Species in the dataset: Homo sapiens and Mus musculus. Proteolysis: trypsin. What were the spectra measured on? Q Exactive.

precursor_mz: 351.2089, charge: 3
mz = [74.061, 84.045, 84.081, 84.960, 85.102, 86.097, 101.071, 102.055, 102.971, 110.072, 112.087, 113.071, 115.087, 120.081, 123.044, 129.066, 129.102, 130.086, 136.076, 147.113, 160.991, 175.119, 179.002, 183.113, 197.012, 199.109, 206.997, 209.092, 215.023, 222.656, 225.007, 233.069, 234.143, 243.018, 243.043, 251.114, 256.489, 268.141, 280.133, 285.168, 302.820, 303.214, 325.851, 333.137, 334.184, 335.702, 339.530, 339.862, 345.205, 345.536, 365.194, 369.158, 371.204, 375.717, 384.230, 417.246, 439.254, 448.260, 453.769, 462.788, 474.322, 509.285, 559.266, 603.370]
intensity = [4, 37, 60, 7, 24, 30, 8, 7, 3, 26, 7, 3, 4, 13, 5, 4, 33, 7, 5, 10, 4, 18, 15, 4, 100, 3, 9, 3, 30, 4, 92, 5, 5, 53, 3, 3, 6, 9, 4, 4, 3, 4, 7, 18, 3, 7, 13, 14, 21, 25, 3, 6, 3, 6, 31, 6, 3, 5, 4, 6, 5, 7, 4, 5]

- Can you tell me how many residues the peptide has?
  Residue count: 8.

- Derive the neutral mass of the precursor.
  Multiplying (m/z − 1.00728) by 3 gives a neutral mass of 1050.605 Da.

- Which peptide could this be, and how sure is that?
  QRPPRLER
Confidence: fairly confident

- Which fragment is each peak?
  84.045	immonium E-H2O
86.097	immonium L/I
101.071	a1
102.055	immonium E
112.087	immonium R-NH3
175.119	y1
256.489	y6^3
268.141	b2-NH3
285.168	b2
335.702	y5^2
345.205	precursor-H2O^3
345.536	precursor-NH3^3
365.194	b3-NH3
375.717	y6-NH3^2
384.230	y6^2
417.246	y3
439.254	b7^2
453.769	y7-NH3^2